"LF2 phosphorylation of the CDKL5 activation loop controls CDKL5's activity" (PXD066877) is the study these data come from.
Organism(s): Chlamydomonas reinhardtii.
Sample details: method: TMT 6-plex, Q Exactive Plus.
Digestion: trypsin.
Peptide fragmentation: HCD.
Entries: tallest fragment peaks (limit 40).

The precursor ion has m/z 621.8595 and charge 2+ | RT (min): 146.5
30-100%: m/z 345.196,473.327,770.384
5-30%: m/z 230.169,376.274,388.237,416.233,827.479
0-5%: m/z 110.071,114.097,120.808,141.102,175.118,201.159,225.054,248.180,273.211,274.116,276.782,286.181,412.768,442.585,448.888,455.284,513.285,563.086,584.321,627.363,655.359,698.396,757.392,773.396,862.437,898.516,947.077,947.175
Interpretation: [TMT6plex]-DAPAADPK[TMT6plex]
Probability: 99%
Not ruled out: nothing close
Molecular formula: C49[13C]8H93N11[15N]2O17; Calculated monoisotopic mass: 1241.7021 Da; Intensity explained: 85%; Bonds covered: 7 of 7
Peak annotations: 230.169 (whole tag), 345.196 (b(1)), 376.274 (y(1)), 388.237 (a(2)), 416.233 (b(2)), 473.327 (y(2)), 513.285 (b(3)), 584.321 (b(4)), 627.363 (a(5)), 655.359 (b(5)), 770.384 (b(6)), 827.479 (y(6)), 898.516 (y(7))